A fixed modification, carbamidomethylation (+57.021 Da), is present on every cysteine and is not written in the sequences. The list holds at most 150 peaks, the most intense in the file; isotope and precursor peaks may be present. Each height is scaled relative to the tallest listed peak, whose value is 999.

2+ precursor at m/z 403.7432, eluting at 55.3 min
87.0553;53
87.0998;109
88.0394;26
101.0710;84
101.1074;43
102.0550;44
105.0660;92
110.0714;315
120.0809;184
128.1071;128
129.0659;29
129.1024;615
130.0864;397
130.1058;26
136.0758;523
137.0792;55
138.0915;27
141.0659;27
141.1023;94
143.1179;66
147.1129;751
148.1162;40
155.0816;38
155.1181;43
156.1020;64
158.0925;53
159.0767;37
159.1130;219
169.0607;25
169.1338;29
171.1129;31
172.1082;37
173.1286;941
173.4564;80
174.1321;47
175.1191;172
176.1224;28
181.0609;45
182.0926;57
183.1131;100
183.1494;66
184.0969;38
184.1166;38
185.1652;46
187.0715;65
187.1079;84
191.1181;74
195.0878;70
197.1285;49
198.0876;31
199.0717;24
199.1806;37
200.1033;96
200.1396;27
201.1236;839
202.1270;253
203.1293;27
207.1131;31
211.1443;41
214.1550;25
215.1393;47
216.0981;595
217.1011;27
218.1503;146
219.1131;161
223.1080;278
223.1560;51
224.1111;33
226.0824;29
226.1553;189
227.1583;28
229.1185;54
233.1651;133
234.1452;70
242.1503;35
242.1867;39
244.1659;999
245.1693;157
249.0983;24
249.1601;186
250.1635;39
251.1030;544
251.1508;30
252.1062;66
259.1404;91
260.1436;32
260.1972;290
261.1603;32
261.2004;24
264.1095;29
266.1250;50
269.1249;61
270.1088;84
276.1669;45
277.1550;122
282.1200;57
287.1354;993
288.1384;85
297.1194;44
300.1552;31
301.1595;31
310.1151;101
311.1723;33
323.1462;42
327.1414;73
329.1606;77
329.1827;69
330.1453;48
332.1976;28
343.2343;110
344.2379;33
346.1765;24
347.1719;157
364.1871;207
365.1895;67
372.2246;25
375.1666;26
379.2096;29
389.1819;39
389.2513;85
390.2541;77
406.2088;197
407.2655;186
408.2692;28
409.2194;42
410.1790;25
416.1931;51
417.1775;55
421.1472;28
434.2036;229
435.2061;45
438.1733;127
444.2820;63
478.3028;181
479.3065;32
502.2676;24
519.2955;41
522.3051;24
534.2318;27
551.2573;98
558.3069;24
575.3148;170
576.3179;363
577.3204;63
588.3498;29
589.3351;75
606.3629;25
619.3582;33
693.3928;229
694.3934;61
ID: ISQAFIK (prob. 99%)
Mass error: +2.5 ppm
Cleavages seen: 6 of 6
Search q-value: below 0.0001
From protein: Septum site-determining protein MinD (minD, D5RC51)
Location: 71-77
Fragment assignments:
- 101.0710: imm Q
- 101.1074: imm K
- 120.0809: imm F
- 129.1024: y1-H2O
- 130.0864: y1-NH3
- 130.1058: y1-H2O iso1
- 147.1129: y1
- 148.1162: y1 iso1
- 173.1286: a2
- 174.1321: a2 iso1
- 183.1131: b2-H2O
- 201.1236: b2
- 202.1270: b2 iso1
- 203.1293: b2 iso2
- 242.1867: y2-H2O
- 260.1972: y2
- 261.2004: y2 iso1
- 269.1249: internal SQA-H2O
- 287.1354: internal SQA
- 288.1384: internal SQA iso1
- 311.1723: b3-H2O
- 329.1827: b3
- 332.1976: internal AFI
- 347.1719: internal QAF
- 407.2655: y3
- 408.2692: y3 iso1
- 434.2036: internal SQAF
- 435.2061: internal SQAF iso1
- 478.3028: y4
- 479.3065: y4 iso1
- 589.3351: y5-NH3
- 606.3629: y5
- 693.3928: y6
- 694.3934: y6 iso1

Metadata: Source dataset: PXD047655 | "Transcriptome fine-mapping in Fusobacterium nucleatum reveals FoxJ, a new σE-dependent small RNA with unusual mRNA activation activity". The sample was prepared from Fusobacterium nucleatum subsp. nucleatum ATCC 23726. The sample: strain: ATCC 23726; material: cells; genome: NZ_CP028109.1. The protein sample was treated with trypsin for digestion. Acquisition: HCD on Orbitrap Fusion.